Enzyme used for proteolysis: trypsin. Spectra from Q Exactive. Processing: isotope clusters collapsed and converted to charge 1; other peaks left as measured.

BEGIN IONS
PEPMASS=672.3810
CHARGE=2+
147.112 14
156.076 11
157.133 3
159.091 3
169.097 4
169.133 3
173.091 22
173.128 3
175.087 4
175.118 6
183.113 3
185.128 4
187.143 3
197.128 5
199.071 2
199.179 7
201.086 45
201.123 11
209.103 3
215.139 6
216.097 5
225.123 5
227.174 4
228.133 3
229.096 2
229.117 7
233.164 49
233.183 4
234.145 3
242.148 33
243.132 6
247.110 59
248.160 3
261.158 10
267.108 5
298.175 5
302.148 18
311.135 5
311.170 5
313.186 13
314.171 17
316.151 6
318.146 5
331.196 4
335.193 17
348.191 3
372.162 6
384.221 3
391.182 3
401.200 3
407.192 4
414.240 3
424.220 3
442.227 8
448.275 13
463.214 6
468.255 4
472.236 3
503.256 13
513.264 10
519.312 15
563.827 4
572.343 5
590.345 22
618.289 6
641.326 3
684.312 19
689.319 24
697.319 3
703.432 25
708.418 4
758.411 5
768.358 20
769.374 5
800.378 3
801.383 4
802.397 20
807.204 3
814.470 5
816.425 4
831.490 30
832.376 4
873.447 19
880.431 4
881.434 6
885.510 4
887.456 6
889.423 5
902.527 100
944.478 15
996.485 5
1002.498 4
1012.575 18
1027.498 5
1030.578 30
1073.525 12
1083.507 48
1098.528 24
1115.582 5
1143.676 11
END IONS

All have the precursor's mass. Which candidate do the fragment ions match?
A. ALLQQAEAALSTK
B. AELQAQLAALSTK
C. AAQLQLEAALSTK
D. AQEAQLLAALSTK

The answer is B, AELQAQLAALSTK. Matches among the b and y ions: 7 for A, 17 for B, 7 for C and 8 for D.

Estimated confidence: 0.99
Labelled peaks:
ion	m/z
y1	147.112
a2	173.091
b2	201.086
y2	248.160
internal LQA	313.186
b3	314.171
y3	335.193
internal AQLA	384.221
b4-H2O	424.220
b4	442.227
y4	448.275
b5	513.264
y5	519.312
y11-NH3 2+	563.827
y11 2+	572.343
y6	590.345
b6	641.326
y7	703.432
y8-NH3	814.470
y8	831.490
y9-NH3	885.510
y9	902.527
y10-H2O	1012.575
y10	1030.578
y11	1143.676